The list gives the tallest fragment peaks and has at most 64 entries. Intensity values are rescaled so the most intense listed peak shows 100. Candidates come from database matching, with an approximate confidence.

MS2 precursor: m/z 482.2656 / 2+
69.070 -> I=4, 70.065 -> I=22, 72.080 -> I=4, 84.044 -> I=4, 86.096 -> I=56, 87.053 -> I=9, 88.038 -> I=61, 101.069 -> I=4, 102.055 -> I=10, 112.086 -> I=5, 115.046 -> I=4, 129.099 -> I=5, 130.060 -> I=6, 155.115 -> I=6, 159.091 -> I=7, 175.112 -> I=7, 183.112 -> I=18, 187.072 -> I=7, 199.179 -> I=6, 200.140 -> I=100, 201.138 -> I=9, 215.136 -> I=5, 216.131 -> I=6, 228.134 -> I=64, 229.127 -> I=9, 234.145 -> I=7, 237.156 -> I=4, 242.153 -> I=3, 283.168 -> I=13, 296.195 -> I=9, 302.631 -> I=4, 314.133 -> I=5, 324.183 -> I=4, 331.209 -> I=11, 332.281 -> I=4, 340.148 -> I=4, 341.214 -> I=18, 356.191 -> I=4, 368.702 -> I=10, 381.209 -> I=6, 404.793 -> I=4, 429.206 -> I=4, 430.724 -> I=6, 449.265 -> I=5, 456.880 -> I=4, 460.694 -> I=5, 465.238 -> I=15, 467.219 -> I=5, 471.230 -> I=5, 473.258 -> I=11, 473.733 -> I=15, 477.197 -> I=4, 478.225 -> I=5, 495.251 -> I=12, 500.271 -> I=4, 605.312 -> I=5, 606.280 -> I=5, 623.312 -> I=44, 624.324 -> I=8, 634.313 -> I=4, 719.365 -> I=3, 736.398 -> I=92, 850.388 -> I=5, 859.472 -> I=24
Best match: NLLQNFSK - 0.99
Mass error: -2.0 ppm
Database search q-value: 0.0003
Protein: Extracellular solute-binding protein (rbsB-2, I3R826)
Protein's organism: Haloferax mediterranei
Stretches of unproven order: N1-L2, S7-K8
Fragment ions:
234.145,y2 +SK
381.209,y3 +F
495.251,y4 +N
623.312,y5 +Q
736.398,y6 +L
368.702,y6(2+)
228.134,b2 +NL
341.214,b3 +L
216.131,y2-18
478.225,y4-17
605.312,y5-18
606.280,y5-17
719.365,y6-17
200.140,a2
473.258,parent-18(2+)
356.191,int(LQN)
84.044,immonium Q-17
86.096,immonium L/I

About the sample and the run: Organism(s): Haloferax mediterranei ATCC 33500. The sample: strain: R-4 (ATCC 33500); material: membrane fraction (detergent micelles); genotype: wild type; treatment: anaerobic with 50 mM nitrate (denitrifying); time: 6 days anaerobic incubation; medium: 20% salt water with 0.5% yeast extract; extract: Triton X-100 solubilised membrane proteins; method: reversed-phase peptide LC, positive ESI QTOF, Auto MS/MS. Protein cleavage by trypsin. Note that fragmentation was by CID.